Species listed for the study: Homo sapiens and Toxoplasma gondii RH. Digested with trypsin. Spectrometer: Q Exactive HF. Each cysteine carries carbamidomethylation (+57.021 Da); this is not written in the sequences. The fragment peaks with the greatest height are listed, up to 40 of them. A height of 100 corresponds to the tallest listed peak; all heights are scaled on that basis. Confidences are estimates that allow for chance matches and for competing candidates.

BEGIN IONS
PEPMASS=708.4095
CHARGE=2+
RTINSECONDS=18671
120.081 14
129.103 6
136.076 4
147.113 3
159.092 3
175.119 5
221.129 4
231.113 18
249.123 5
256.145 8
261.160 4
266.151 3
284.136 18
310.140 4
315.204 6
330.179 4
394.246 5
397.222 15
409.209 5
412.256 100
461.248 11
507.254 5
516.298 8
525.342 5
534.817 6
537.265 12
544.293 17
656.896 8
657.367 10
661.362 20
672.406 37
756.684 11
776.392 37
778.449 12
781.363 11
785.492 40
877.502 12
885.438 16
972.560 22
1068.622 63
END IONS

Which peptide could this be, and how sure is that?
FTVPWIFLPPAK - 0.99

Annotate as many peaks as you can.
412.256 y4
1068.622 y9
785.492 y7
672.406 y6
231.113 b2-H2O
544.293 internal PWIF
397.222 internal PWI
120.081 imm(F)
534.817 y9 2+
315.204 y3
129.103 y1-H2O
525.342 y5
394.246 y4-H2O
249.123 b2
221.129 a2
261.160 internal IF
330.179 b3-H2O
266.151 internal PPA
147.113 y1
159.092 imm(W)

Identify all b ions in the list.
b2.